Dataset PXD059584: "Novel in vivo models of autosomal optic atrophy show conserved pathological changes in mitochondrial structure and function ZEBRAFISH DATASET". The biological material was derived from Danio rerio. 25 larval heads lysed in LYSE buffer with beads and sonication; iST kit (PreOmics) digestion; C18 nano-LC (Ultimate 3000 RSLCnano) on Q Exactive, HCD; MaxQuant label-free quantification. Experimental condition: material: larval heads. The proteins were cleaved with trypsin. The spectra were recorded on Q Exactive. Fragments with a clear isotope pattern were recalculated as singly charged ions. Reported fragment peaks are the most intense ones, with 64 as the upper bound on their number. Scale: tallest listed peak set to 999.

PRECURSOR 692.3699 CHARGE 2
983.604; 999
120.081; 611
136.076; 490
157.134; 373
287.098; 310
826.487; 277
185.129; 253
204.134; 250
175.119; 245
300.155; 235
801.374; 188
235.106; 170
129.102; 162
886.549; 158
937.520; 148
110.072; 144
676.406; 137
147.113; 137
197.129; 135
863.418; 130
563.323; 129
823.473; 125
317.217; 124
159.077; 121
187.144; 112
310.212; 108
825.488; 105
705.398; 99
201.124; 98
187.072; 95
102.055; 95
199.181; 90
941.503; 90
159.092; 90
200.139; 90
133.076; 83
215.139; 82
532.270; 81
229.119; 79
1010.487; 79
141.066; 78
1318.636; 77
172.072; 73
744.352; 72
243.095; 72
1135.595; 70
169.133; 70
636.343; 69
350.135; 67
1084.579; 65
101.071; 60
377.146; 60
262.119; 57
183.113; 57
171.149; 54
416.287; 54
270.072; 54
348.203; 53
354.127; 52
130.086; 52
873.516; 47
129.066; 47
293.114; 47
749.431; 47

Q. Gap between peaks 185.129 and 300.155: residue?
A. The gap comes to 115.026. The residue that fits is aspartate (D), residue mass 115.027.

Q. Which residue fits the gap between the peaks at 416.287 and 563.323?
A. The gap comes to 147.036. The residue that fits is methionine (M) with oxidation, residue mass 147.035.

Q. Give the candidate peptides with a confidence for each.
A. LADFNFIM[Oxidation]VLGK
Assignment confidence: 99%

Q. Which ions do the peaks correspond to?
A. 147.113 -> y1 | 204.134 -> y2 | 317.217 -> y3 | 416.287 -> y4 | 563.323 -> y5 | 676.406 -> y6 | 823.473 -> y7 | 937.520 -> y8 | 1084.579 -> y9 | 185.129 -> b2 | 300.155 -> b3 | 129.102 -> y1-H2O | 130.086 -> y1-NH3 | 873.516 -> y8-CH4SO | 157.134 -> a2 | 377.146 -> internal DFN | 120.081 -> imm F

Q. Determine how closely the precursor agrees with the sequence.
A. Referenced to the computed m/z of 692.3707, the error is -1.1 ppm.

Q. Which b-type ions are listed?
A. b2 and b3.